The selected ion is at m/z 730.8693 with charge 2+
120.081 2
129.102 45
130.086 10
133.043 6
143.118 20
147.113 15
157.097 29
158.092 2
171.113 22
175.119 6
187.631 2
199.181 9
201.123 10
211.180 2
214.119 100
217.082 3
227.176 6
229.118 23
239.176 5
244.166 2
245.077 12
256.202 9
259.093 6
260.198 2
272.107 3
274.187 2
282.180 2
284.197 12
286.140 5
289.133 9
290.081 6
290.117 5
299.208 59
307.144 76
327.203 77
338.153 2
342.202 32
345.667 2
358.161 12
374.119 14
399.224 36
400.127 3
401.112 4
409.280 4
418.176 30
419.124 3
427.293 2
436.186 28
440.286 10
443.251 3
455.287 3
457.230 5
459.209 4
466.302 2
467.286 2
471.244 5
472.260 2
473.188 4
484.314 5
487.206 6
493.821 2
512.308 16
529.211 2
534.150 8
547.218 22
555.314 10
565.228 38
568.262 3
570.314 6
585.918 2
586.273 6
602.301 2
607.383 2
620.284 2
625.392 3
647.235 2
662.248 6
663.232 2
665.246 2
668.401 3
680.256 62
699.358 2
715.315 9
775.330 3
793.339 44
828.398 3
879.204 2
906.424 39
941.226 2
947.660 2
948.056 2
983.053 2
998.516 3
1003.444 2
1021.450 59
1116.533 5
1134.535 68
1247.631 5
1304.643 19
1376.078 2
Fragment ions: 147.113: y1 +K, 307.144: y2 +C(cam), 436.186: y3 +E, 565.228: y4 +E, 680.256: y5 +D, 793.339: y6 +L, 906.424: y7 +L, 1021.450: y8 +D, 1134.535: y9 +L, 1304.643: y11 +GI, 157.097: b1 +(carb)-L, 214.119: b2 +G, 327.203: b3 +I, 440.286: b4 +L, 555.314: b5 +D, 668.401: b6 +L, 130.086: y1-NH3, 289.133: y2-H2O, 290.117: y2-NH3, 418.176: y3-H2O, 547.218: y4-H2O, 662.248: y5-H2O, 663.232: y5-NH3, 775.330: y6-H2O, 1003.444: y8-H2O, 1116.533: y9-H2O, 129.102: a1, 299.208: a3, 143.118: internal GI-CO, 171.113: internal GI, 199.181: internal IL-CO, 201.123: internal LD-CO, 217.082: internal DE-CO, 227.176: internal IL, 229.118: internal LD, 245.077: internal DE, 259.093: internal EE, 284.197: internal GIL, 290.081: internal EC(cam), 342.202: internal ILD, 358.161: internal LDE, 374.119: internal DEE, 399.224: internal GILD, 401.112: internal EEC(cam)-H2O, 419.124: internal EEC(cam), 455.287: internal ILDL, 457.230: internal DLLD, 471.244: internal LLDE, 487.206: internal LDEE, 534.150: internal DEEC(cam), 133.043: Imm-C(cam)
Plausible peptides:
1. (carb)-LGILDLLDEEC(cam)K: 99%
Mods: carbamylation on the N-terminus and carbamidomethylation on C11
Error: +0.8 ppm
Share of listed intensity explained: 87%
Bonds covered: 11 of 11
Precursor neutral mass: 1459.724 Da
Stretches of unproven order: none

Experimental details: The sample material stems from Homo sapiens. Conditions of this sample: clinical group: histologically normal; time: adult; material: CD4+ T cells; extract: basic reversed-phase peptide fractionation; method: basic reversed-phase fractionation, LTQ Orbitrap Elite; fraction: 22. Protein digestion was performed with trypsin. Ions fragmented via HCD.